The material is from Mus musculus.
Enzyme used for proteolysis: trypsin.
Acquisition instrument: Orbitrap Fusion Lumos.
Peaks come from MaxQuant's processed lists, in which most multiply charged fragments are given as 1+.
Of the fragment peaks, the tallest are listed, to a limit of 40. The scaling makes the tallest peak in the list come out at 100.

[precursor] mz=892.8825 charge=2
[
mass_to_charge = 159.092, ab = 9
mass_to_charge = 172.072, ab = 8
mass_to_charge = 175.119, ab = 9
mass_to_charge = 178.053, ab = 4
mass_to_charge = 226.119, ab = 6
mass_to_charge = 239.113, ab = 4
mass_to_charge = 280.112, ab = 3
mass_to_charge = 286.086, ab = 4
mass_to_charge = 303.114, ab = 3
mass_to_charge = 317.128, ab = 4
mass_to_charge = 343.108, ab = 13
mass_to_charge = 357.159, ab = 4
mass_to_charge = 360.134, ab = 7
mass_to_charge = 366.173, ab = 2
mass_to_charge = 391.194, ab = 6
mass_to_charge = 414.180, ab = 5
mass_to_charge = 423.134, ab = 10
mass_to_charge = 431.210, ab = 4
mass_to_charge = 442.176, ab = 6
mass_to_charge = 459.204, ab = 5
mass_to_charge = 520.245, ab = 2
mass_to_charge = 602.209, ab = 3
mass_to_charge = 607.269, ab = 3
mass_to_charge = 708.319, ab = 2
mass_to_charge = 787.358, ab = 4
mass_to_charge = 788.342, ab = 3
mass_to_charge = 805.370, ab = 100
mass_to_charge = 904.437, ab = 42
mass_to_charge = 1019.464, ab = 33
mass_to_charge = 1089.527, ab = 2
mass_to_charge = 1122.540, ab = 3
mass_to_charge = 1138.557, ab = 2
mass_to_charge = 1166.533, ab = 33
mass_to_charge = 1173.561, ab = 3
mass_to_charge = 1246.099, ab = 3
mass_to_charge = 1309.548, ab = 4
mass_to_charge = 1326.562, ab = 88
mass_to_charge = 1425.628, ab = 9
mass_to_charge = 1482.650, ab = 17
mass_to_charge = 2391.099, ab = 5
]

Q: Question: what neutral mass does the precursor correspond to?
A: 1783.750 Da, which is the difference m/z − 1.00728 multiplied by 2.

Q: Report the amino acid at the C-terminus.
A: Arginine, i.e. R.

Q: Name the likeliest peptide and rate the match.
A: GNMGVC(cam)FDVPTSESER (99%)

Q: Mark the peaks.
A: 175.119: y1, 391.194: y3, 607.269: y5, 708.319: y6, 805.370: y7, 904.437: y8, 1019.464: y9, 1166.533: y10, 1326.562: y11, 1425.628: y12, 1482.650: y13, 172.072: b2, 303.114: b3, 360.134: b4, 459.204: b5, 787.358: y7-18, 788.342: y7-17, 1309.548: y11-17, 286.086: b3-17, 343.108: b4-17, 442.176: b5-17, 602.209: b6-17, 431.210: a5, 317.128: int. GVC(cam), 423.134: int. C(cam)FD

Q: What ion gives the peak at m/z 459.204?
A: Peak at m/z 459.204, assigned b5: the first 5 residues (GNMGV), charge 1+.

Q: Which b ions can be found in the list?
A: b2, b3, b4 and b5.

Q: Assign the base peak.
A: That peak, m/z 805.370, is y7: the last 7 residues (PTSESER), charge 1+.

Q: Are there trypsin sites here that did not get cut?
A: There are none.